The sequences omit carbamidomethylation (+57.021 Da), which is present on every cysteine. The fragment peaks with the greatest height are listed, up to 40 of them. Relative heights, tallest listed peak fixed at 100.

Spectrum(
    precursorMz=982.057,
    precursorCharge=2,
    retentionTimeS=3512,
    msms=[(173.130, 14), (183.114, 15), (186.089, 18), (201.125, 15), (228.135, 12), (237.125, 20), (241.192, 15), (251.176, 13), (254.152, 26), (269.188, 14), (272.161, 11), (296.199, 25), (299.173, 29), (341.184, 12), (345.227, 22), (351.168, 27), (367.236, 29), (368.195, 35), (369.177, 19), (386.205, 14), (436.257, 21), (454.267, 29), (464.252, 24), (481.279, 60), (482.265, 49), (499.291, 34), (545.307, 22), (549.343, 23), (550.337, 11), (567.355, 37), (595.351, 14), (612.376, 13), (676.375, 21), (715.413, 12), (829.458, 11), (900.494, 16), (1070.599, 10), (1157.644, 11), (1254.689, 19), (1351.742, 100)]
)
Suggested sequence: ISLANLPPSGLANAVAEGIR
Certainty: confident
Other contenders: -
Modified residues: none
Calculated mass: 1962.0898 Da
Matched intensity: 68%
Source protein: Hepatitis A virus cellular receptor 2 (HAVCR2, Q8TDQ0)
Residues: 240-259
Labelled peaks: y14 (1351.742) | b5-18 (481.279) | b5-17 (482.265) | b5 (499.291) | b4-18 (367.236) | int(LAN) (299.173) | int(SLA-18) (254.152) | b3-18 (296.199) | y5 (545.307) | y3 (345.227) | y14^2 (676.375) | y13 (1254.689) | int(AN) (186.089) | y9 (900.494) | b2 (201.125) | b2-18 (183.114) | a2 (173.130) | b6-17 (595.351) | int(SLAN) (386.205) | b6 (612.376) | int(NL) (228.135) | y7 (715.413) | int(SLA) (272.161) | y8 (829.458) | y12 (1157.644) | y11 (1070.599)

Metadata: Source organism: Homo sapiens. Fragmentation by HCD.